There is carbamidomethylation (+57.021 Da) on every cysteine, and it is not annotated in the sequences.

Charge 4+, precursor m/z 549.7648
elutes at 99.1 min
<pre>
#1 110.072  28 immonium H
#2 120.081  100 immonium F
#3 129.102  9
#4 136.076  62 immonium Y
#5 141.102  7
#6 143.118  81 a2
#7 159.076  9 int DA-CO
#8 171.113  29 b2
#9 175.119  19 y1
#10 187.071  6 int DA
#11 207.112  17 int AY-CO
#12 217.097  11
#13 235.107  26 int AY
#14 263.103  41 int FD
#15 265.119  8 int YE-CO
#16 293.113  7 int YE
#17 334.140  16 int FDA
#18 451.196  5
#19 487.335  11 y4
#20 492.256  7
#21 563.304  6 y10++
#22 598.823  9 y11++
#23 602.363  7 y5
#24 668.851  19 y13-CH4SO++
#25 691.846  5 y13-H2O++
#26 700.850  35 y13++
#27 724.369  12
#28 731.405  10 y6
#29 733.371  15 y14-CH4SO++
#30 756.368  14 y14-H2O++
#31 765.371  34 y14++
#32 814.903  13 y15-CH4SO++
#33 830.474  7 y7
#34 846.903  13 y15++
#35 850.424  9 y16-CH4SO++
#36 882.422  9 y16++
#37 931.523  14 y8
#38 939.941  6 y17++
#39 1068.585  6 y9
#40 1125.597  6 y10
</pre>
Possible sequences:
  AVFDAYEGM(ox)AGHTVEDAIKR | 0.99
Modified residues: oxidation on M9
Calculated monoisotopic mass: 2195.0317 Da
Precursor error: -0.7 ppm
Neutral mass: 2195.030 Da
Order taken from the database: A1-V2, G8-M9, A17-K19

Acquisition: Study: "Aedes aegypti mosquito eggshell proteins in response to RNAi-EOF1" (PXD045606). Source species: Aedes aegypti aegypti. Recorded for this sample: material: eggshell from mature ovarian follicles; extract: 6 M guanidine hydrochloride extraction, gel band; time: 4 days after blood meal. Digestion protease: trypsin. The instrument in this experiment was Q Exactive Plus.